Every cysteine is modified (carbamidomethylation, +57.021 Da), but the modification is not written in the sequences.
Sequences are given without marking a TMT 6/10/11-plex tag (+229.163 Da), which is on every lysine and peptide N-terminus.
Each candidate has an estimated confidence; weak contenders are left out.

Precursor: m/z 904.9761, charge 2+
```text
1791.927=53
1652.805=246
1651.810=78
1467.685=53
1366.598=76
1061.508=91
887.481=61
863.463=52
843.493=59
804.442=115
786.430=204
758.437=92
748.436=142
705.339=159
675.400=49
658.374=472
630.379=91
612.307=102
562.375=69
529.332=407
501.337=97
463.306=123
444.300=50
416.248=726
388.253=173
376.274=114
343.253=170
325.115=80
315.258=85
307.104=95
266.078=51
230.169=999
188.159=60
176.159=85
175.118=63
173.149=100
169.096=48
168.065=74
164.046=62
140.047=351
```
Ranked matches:
  LCSDQLDGEVSK, probability 0.99
Modified residues: only the fixed ones; Molecular formula: C70[13C]8H131N17[15N]2O27S; Calculated monoisotopic mass: 1807.9392 Da; Precursor error: -0.8 ppm; Matched intensity: 32%; Bond coverage: 7 of 11; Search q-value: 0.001; Source protein: CUB domain-containing protein (NEMVEDRAFT_v1g201700, A7RT04); Residues: 367-378
Peaks accounted for: 230.169 [tag ion], 315.258 [a1], 343.253 [b1], 376.274 [y1], 463.306 [y2], 562.375 [y3], 705.339 [b4], 748.436 [y5], 863.463 [y6], 1061.508 [b7]

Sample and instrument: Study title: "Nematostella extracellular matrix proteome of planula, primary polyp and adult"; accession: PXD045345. Sampled organism(s): Nematostella vectensis. Peptides were generated by digestion with trypsin. Instrument | Q Exactive.